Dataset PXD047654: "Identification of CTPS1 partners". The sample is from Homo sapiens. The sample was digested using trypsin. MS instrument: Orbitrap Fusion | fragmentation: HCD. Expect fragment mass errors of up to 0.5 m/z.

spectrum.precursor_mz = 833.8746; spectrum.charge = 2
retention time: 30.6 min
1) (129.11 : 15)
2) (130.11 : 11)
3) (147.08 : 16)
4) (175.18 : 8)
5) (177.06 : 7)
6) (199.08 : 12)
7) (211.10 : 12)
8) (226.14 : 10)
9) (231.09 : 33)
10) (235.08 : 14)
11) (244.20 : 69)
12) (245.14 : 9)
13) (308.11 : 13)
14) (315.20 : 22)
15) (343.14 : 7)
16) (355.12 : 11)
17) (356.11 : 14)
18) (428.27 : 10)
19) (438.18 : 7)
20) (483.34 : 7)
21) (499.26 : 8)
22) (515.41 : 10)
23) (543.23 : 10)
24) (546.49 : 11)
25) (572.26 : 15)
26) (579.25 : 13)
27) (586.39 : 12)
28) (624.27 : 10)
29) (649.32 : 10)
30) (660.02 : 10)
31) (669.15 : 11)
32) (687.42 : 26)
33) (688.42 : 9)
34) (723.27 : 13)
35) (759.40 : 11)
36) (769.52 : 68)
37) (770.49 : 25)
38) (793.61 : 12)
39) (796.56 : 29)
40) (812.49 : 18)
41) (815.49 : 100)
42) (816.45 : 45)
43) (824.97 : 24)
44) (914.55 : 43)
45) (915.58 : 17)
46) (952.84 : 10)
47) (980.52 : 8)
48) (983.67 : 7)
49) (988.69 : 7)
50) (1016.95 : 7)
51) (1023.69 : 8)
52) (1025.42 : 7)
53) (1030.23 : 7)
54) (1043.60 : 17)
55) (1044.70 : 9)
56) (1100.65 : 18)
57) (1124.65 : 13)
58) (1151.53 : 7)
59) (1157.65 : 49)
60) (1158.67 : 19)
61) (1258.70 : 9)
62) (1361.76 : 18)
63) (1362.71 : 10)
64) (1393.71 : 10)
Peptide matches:
#1 C[Glutathione]TGGEVGATSALAPK | good, 90%
PTMs: glutathionylation on C1
Elemental formula: C66H111N19O27S2
Calculated monoisotopic mass: 1665.7338 Da
Bond coverage: 13 of 14
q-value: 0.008
Source protein: Large ribosomal subunit protein uL11 (RPL12, P30050)
Location: 17-31
Stretches of unproven order: G7-A8
Fragment annotation:
1) (129.11 : 15) "y1-H2O"
2) (130.11 : 11) "?"
3) (147.08 : 16) "y1"
4) (175.18 : 8) "?"
5) (177.06 : 7) "?"
6) (199.08 : 12) "?"
7) (211.10 : 12) "?"
8) (226.14 : 10) "y2-H2O"
9) (231.09 : 33) "?"
10) (235.08 : 14) "?"
11) (244.20 : 69) "y2"
12) (245.14 : 9) "?"
13) (308.11 : 13) "?"
14) (315.20 : 22) "y3"
15) (343.14 : 7) "?"
16) (355.12 : 11) "?"
17) (356.11 : 14) "?"
18) (428.27 : 10) "y4"
19) (438.18 : 7) "?"
20) (483.34 : 7) "?"
21) (499.26 : 8) "y5"
22) (515.41 : 10) "?"
23) (543.23 : 10) "?"
24) (546.49 : 11) "?"
25) (572.26 : 15) "?"
26) (579.25 : 13) "y13^2"
27) (586.39 : 12) "y6"
28) (624.27 : 10) "b4"
29) (649.32 : 10) "?"
30) (660.02 : 10) "?"
31) (669.15 : 11) "?"
32) (687.42 : 26) "y7"
33) (688.42 : 9) "y7+i"
34) (723.27 : 13) "?"
35) (759.40 : 11) "?"
36) (769.52 : 68) "?"
37) (770.49 : 25) "?"
38) (793.61 : 12) "?"
39) (796.56 : 29) "?"
40) (812.49 : 18) "?"
41) (815.49 : 100) "y9"
42) (816.45 : 45) "y9+i"
43) (824.97 : 24) "precursor-H2O^2"
44) (914.55 : 43) "y10"
45) (915.58 : 17) "y10+i"
46) (952.84 : 10) "?"
47) (980.52 : 8) "?"
48) (983.67 : 7) "?"
49) (988.69 : 7) "?"
50) (1016.95 : 7) "?"
51) (1023.69 : 8) "?"
52) (1025.42 : 7) "?"
53) (1030.23 : 7) "?"
54) (1043.60 : 17) "y11"
55) (1044.70 : 9) "y11+i"
56) (1100.65 : 18) "y12"
57) (1124.65 : 13) "?"
58) (1151.53 : 7) "?"
59) (1157.65 : 49) "y13"
60) (1158.67 : 19) "y13+i"
61) (1258.70 : 9) "y14"
62) (1361.76 : 18) "?"
63) (1362.71 : 10) "?"
64) (1393.71 : 10) "?"